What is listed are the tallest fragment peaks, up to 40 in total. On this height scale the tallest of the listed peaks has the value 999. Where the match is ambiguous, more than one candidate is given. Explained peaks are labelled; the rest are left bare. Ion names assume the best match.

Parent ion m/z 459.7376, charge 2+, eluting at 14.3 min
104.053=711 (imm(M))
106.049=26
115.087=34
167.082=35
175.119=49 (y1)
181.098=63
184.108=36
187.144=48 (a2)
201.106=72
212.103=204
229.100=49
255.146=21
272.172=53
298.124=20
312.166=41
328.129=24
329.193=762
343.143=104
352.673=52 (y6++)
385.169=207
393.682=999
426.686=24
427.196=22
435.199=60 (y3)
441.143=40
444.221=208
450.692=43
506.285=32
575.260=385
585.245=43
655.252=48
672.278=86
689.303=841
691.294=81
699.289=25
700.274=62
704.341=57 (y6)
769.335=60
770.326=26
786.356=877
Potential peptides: {"TLPATEMR": 0.85, "something unlisted": 0.15}
Elemental formula: C38H67N11O13S
Error: -3.7 ppm
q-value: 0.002
Source protein: Polysaccharide deacetylase (Amuc_1616, B2ULZ2)
Organism: Akkermansia muciniphila
Precursor neutral mass: 917.461 Da
Probable second peptide in the scan: MPNMDGPR (2+, m/z 459.20): b2 = 229.100 | y2 = 272.172 | y3 = 329.193 | b3 = 343.143 | y4 = 444.221 | y5 = 575.260 | y6 = 689.303 | y7 = 786.356

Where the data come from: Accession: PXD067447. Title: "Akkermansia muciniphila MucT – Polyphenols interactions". Organism of origin: Akkermansia muciniphila ATCC BAA-835. The enzyme used for digestion was trypsin. Fragmentation by HCD; spectra measured on Orbitrap Exploris 480.